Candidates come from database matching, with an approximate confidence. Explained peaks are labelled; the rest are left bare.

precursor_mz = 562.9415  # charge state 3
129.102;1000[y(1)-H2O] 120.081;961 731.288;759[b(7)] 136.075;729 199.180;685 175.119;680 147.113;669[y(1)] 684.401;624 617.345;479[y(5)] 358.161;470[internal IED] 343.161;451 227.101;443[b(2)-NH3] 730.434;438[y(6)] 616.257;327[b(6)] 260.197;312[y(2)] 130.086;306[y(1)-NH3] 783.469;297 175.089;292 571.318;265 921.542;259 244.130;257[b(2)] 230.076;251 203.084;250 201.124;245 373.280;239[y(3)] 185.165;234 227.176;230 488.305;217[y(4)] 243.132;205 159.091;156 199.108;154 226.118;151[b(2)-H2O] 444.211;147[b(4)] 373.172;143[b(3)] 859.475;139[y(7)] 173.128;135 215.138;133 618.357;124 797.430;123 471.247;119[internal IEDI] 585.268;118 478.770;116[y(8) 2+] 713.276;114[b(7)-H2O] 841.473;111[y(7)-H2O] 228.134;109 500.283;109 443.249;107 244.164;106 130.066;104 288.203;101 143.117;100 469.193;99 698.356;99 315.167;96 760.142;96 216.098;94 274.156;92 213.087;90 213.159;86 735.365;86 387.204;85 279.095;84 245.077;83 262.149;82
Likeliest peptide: DKEAGDDPEIEDILK
Est. probability: 99%
Mass error: +1.8 ppm
Bonds covered: 12 of 14
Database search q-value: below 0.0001
Taxon: Glycine max

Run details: Biological source: Glycine max. Leaf protein extracted with a plant total protein kit after methanol/acetone washes, tryptic digestion, shotgun LC-MS/MS on Orbitrap, Mascot search against soybean RefSeq. Recorded for this sample: material: leaf; setting: growth chamber, vermiculite; time: 28 days after planting. Peptides were produced with trypsin as the protease. MS instrument: Q Exactive HF.